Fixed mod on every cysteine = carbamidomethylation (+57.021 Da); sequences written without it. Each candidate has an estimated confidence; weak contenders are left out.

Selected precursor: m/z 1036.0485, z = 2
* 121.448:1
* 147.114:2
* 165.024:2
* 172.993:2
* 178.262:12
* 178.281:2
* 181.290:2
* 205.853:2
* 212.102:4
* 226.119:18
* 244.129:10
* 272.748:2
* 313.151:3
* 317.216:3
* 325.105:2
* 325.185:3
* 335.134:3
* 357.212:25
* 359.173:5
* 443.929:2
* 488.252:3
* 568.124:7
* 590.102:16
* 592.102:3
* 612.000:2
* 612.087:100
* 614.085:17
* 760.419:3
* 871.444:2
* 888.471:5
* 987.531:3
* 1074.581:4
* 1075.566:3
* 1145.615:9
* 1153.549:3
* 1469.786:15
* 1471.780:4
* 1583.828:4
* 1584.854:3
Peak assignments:
- 147.114: y1
- 226.119: b2-H2O
- 244.129: b2
- 317.216: y3
- 325.185: int(PNI)
- 357.212: b3
- 359.173: int(LMN)
- 488.252: b4
- 760.419: y7
- 871.444: y8-NH3
- 888.471: y8
- 987.531: y9
- 1074.581: y10
- 1145.615: y11
- 1469.786: y14
- 1583.828: y15
What it could be:
1. (carb)-TVLMNPNIASVQTNEVGLK, 0.90
Formula: C88H151N25O30S | Explained intensity: 37% | Protein: Carbamoyl-phosphate synthase [ammonia], mitochondrial (Cps1, Q8C196) | Protein positions: 459-477 | Residues whose order the peaks leave open: T1-V2, P6-I8, T13-V16, G17-L18

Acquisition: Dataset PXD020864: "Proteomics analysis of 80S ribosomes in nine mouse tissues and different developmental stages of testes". This one is from Mus musculus. Conditions of this sample: material: liver; time: adult; extract: 80S ribosome (monosome) proteins. Proteins were cut into peptides with trypsin. Data were collected with HCD fragmentation on Orbitrap Fusion Lumos.